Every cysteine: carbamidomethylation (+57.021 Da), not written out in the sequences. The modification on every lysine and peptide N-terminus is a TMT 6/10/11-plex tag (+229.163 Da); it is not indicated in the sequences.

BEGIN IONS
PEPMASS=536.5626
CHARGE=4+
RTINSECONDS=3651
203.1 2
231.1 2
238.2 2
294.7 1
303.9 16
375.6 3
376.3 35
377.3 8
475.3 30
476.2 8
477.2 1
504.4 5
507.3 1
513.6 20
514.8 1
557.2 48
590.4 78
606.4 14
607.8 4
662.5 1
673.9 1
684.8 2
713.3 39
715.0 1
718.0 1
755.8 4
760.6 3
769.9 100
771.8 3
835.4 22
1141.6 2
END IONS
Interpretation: EMALLAT[-18.0106]SLPEGIMVK (20%) or EMALLATS[-18.0106]LPEGIMVK (15%)
Localization is not certain.
Neutral mass: 2142.221 Da
Fragment matches (best match):
- y1, 376.3
- y2, 475.3
- y2 2+, 238.2
- y3, 606.4
- y3 2+, 303.9
- b9, 1141.6
- b11 2+, 684.8
- b12 2+, 713.3
- b14 2+, 835.4
- b13-H2O 2+, 760.6
- y1 M+1, 377.3
- y2 M+1, 476.2

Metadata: Organism: Homo sapiens. Conditions of this sample: material: cell line lysate. Protease: trypsin. Tandem mass spectra were obtained on Orbitrap Fusion by means of CID fragmentation. Low-resolution MS/MS; allow 0.5 m/z on fragment masses.